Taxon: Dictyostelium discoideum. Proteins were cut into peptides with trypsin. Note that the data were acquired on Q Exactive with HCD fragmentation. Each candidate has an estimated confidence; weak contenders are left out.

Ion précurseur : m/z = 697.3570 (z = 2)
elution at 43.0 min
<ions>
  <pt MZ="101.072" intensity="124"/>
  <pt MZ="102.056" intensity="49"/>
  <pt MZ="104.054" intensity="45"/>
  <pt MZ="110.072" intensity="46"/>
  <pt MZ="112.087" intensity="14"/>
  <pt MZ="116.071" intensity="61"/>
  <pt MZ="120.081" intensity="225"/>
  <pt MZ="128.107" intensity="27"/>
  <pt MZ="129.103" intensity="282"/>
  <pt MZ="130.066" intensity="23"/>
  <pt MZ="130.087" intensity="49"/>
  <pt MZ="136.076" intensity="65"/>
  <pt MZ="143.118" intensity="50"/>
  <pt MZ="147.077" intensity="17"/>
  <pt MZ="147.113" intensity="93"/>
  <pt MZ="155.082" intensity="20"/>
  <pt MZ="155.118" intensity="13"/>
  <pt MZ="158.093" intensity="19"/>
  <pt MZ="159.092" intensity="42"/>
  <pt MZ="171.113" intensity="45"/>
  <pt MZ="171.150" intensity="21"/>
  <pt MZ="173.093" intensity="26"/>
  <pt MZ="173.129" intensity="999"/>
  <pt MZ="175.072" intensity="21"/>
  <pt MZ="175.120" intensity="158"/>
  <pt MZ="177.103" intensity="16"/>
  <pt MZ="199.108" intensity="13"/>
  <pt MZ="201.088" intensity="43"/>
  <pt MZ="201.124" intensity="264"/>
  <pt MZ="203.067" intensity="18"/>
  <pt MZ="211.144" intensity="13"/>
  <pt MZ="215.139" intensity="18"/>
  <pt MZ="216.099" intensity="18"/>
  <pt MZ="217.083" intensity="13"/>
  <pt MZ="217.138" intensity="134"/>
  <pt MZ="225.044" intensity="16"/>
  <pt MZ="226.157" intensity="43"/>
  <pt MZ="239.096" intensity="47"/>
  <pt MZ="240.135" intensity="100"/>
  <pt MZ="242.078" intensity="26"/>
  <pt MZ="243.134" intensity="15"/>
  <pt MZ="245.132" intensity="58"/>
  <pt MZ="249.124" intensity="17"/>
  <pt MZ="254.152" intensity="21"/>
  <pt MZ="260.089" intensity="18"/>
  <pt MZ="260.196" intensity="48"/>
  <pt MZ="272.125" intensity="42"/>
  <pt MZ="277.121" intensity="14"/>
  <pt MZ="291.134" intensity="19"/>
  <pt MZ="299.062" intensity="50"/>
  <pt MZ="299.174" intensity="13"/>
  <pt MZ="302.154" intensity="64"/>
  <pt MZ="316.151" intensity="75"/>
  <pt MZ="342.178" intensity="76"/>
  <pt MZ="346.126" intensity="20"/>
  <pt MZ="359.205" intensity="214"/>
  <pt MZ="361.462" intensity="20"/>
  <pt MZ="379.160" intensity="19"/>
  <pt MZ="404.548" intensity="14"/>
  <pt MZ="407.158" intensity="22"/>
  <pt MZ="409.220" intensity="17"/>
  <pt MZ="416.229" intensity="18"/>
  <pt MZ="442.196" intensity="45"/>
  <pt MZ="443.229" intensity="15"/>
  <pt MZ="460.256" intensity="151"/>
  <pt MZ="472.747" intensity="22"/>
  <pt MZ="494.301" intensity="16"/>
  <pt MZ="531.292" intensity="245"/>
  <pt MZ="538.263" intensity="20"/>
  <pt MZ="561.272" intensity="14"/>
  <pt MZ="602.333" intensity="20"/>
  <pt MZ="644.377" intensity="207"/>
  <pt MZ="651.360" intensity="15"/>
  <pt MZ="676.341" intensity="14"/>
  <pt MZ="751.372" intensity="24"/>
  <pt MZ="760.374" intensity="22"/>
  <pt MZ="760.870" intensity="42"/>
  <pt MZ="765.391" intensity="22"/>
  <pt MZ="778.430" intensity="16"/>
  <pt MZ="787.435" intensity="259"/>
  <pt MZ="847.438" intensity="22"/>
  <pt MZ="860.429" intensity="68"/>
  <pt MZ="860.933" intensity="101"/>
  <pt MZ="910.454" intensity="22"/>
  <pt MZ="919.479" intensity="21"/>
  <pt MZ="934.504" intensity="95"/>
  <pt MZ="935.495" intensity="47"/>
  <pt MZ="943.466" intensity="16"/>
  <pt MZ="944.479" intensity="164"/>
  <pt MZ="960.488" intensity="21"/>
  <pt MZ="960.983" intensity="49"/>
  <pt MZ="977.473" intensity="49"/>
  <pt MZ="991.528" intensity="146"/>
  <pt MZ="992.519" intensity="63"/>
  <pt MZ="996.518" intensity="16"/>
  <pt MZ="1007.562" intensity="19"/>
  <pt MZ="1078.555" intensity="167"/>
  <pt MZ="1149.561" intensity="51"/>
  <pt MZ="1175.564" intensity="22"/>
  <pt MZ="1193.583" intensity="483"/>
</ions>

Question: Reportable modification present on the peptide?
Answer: Yes. Modification(s): methylation on E7.

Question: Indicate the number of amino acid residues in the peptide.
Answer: Residues: 13.

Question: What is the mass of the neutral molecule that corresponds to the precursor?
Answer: Mass (neutral) 1392.699 Da, computed as (m/z − 1.00728) × 2.

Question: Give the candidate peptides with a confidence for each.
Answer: TVDSGFE[+14.0157]LATPSR
Confidence in the match: probable

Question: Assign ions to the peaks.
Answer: 175.12 y_1; 359.21 y_3; 460.26 y_4; 531.29 y_5; 644.38 y_6; 787.44 y_7; 934.50 y_8; 991.53 y_9; 1078.56 y_10; 1193.58 y_11; 201.12 b_2; 316.15 b_3; 158.09 y_1-NH3; 342.18 y_3-NH3; 443.23 y_4-NH3; 1175.56 y_11-H2O; 442.20 b_5-H2O; 173.13 a_2; 155.08 AT-H2O internal; 171.11 TP-CO internal; 173.09 AT internal; 175.07 DS-CO internal; 199.11 TP internal; 203.07 DS internal; 242.08 DSG-H2O internal; 260.09 DSG internal; 291.13 FE[+14.0157] internal; 407.16 DSGF internal; 112.09 R-NH3 immonium; 120.08 F immonium

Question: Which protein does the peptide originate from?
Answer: PH domain-containing protein DDB_G0275795 (DDB_G0275795, Q1ZXL0), residues 180 to 192.

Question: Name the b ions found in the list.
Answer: b2 and b3.

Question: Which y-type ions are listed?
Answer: y1, y3, y4, y5, y6, y7, y8, y9, y10 and y11.

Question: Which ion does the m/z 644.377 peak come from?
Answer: m/z 644.377 is assigned as y_6, that is, the last 6 residues (LATPSR), charge 1+.